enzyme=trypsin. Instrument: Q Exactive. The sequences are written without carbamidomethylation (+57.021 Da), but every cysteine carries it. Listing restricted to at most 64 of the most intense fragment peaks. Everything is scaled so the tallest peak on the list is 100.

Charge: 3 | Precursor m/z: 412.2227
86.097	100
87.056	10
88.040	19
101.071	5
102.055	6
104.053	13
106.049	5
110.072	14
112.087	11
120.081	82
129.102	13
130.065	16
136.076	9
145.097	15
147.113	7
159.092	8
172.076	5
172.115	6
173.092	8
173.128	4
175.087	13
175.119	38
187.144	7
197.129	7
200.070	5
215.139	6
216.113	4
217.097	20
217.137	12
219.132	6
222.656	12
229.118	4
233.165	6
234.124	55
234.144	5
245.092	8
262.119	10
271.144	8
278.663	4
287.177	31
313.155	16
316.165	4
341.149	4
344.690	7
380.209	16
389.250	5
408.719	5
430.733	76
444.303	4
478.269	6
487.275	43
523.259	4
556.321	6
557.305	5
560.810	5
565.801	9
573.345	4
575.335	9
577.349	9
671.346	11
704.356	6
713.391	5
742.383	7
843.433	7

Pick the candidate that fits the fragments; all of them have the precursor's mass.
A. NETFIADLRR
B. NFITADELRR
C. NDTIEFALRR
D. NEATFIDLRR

Answer: B
Number of matched b and y ions: 4 for A, 11 for B, 4 for C and 4 for D.

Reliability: high
Labelled peaks: imm(L/I) = 86.097, imm(F) = 120.081, y7^2+ = 430.733, a2 = 234.124, y8^2+ = 487.275, y1 = 175.119, y4^2+ = 287.177, imm(D) = 88.040, y6^2+ = 380.209, int. TA-CO = 145.097, y3^2+ = 222.656, y5-NH3 = 671.346, imm(R-NH3) = 112.087, a1 = 87.056, b2 = 262.119, b2-NH3 = 245.092, int. TA = 173.092, int. IT-CO = 187.144, y6-NH3 = 742.383, int. IT-H2O = 197.129, y5^2+ = 344.690, y7-NH3 = 843.433, imm(E) = 102.055, int. IT = 215.139, y4-NH3 = 556.321, y8-H2O^2+ = 478.269, y9^2+ = 560.810, y4-NH3^2+ = 278.663, y3 = 444.303, y4 = 573.345